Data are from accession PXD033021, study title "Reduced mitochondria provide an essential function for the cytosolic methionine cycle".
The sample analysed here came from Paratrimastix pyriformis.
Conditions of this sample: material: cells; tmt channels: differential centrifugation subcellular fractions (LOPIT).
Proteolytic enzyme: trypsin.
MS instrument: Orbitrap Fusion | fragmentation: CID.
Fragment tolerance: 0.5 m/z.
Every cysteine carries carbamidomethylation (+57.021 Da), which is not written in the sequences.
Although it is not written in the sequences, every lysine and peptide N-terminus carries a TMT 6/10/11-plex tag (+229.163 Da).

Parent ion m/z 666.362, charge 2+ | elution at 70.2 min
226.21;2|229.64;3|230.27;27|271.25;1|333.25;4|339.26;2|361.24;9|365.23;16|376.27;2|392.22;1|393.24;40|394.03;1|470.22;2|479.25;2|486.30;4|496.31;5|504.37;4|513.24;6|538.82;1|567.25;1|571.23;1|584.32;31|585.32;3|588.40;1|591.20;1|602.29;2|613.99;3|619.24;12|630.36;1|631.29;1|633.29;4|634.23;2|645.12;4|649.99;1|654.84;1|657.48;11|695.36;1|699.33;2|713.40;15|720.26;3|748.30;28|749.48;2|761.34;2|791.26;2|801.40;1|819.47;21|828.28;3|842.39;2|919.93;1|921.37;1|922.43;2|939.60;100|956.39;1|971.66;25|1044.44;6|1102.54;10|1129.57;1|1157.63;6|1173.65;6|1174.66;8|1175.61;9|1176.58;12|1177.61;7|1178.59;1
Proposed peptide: YPEEAPQLR (prob. 99%)
Chemical formula: C57[13C]4H95N14[15N]O18; Calculated monoisotopic mass: 1330.7084 Da; Bond coverage: 6 of 8; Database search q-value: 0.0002; Protein: Ubiquitin-conjugating enzyme (PAPYR_10118, A0ABQ8UAI9); Taxon: Paratrimastix pyriformis; Neutral mass: 1330.709 Da
Fragment assignments: 365.23 a1 | 393.24 b1 | 496.31 y4-NH3 | 513.24 y4 | 584.32 y5 | 585.32 y5 13C | 602.29 b3-NH3 | 619.24 b3 | 657.48 p-H2O 2+ | 713.40 y6 | 748.30 b4 | 749.48 b4 13C | 819.47 b5 | 922.43 y8-NH3 | 939.60 y8 | 1044.44 b7 | 1157.63 b8